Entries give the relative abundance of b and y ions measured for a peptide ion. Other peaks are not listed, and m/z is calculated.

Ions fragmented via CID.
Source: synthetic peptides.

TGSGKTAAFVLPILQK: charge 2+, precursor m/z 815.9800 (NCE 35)
275.17 5 y2
303.13 2 b4
388.26 12 y3
411.21 1 b9^2
431.22 17 b5
460.75 3 b10^2
501.34 2 y4
517.29 2 b11^2
532.27 15 b6
550.35 1 y10^2
565.81 8 b12^2
598.39 100 y5
600.87 3 y11^2
603.31 23 b7
622.36 5 b13^2
664.92 8 y12^2
674.35 34 b8
678.90 3 b14^2
693.43 13 y13^2
711.48 52 y6
736.95 15 y14^2
742.93 4 b15^2
765.46 4 y15^2
810.54 6 y7
821.42 5 b9
920.48 42 b10
957.61 63 y8
1028.65 54 y9
1033.57 86 b11
1099.69 46 y10
1130.62 2 b12
1200.74 71 y11
1243.70 18 b13
1328.83 1 y12
1356.79 18 b14
1385.85 1 y13
1484.85 8 b15

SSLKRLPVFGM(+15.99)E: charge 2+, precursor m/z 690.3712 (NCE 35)
295.10 15 y2
352.12 23 y3
499.19 38 y4
514.82 31 b9^2
543.33 15 b10^2
546.80 23 y9^2
572.35 69 b5
603.34 31 y10^2
616.84 54 b11^2
646.86 15 y11^2
808.39 31 y7
881.56 100 b8
964.49 38 y8
1028.63 62 b9
1085.65 15 b10
1092.59 8 y9

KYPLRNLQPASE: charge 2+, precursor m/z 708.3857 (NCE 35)
235.09 7 y2
292.17 8 b2
306.13 2 y3
403.18 61 y4
507.30 4 b8^2
514.28 2 y9^2
531.24 4 y5
555.82 4 b9^2
562.81 10 y10^2
591.34 25 b10^2
634.86 27 b11^2
644.33 21 y6
658.40 4 b5
772.45 2 b6
885.53 24 b7
914.47 4 y8
1013.59 100 b8
1027.55 2 y9
1124.61 65 y10
1181.68 1 b10
1287.67 10 y11

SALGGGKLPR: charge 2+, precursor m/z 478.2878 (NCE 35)
159.08 3 b2
175.12 2 y1
272.17 13 y2
314.20 5 y6^2
329.18 2 b4
342.71 38 y7^2
385.26 12 y3
386.20 3 b5
399.25 100 y8^2
434.77 11 y9^2
443.22 1 b6
513.35 3 y4
570.37 9 y5
571.32 5 b7
627.39 16 y6
684.42 55 y7
797.50 9 y8

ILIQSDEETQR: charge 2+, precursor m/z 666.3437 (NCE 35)
227.18 23 b2
303.18 4 y2
340.26 11 b3
404.23 15 y3
468.32 11 b4
496.72 10 y8^2
533.27 13 y4
553.26 100 y9^2
555.35 6 b5
609.80 9 y10^2
670.38 3 b6
777.34 24 y6
799.42 4 b7
864.37 88 y7
928.46 6 b8
992.43 66 y8
1029.51 2 b9
1105.51 37 y9
1157.57 4 b10
1218.60 2 y10

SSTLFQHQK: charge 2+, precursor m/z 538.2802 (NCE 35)
175.07 3 b2
275.17 17 y2
276.12 13 b3
344.18 9 y5^2
389.20 10 b4
400.72 20 y6^2
412.23 32 y3
451.25 77 y7^2
465.23 10 b8^2
494.76 29 y8^2
664.33 8 b6
687.36 100 y5
800.44 37 y6
801.39 31 b7
901.49 13 y7
929.45 45 b8

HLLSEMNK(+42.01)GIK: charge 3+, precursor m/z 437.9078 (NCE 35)
126.08 8 b2^2
147.11 38 y1
159.11 4 y3^2
182.62 4 b3^2
226.14 6 b4^2
244.17 12 y4^2
251.15 9 b2
260.20 13 y2
290.66 8 b5^2
301.19 18 y5^2
317.22 40 y3
356.18 13 b6^2
364.23 12 b3
366.71 38 y6^2
413.20 12 b7^2
431.23 95 y7^2
451.27 9 b4
474.74 6 y8^2
487.32 24 y4
498.25 58 b8^2
526.76 25 b9^2
531.29 10 y9^2
580.31 81 b5
583.31 100 b10^2
587.83 48 y10^2
601.37 69 y5
711.35 15 b6
732.41 15 y6
825.39 2 b7
1052.52 5 b9

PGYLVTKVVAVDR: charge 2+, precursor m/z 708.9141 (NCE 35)
290.15 5 y2
318.14 31 b3
389.21 5 y3
393.75 1 y7^2
429.76 1 b8^2
431.23 30 b4
444.27 2 y8^2
460.25 14 y4
493.80 2 y9^2
530.30 20 b5
550.35 9 y10^2
559.32 30 y5
631.34 18 b6
658.39 50 y6
660.39 17 y12^2
759.44 14 b7
786.48 34 y7
858.51 11 b8
887.53 100 y8
957.58 11 b9
986.60 52 y9
1028.61 4 b10
1099.68 13 y10
1127.68 5 b11
1242.71 13 b12
1262.75 2 y11
1319.77 1 y12

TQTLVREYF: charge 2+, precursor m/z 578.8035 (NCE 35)
166.09 4 y1
230.11 49 b2
329.15 17 y2
331.16 13 b3
350.21 1 b6^2
414.73 9 b7^2
444.25 9 b4
458.19 4 y3
464.25 3 y7^2
496.26 53 b8^2
528.28 1 y8^2
543.31 15 b5
614.29 45 y4
699.41 13 b6
713.36 41 y5
826.45 32 y6
828.46 35 b7
927.49 100 y7
991.52 31 b8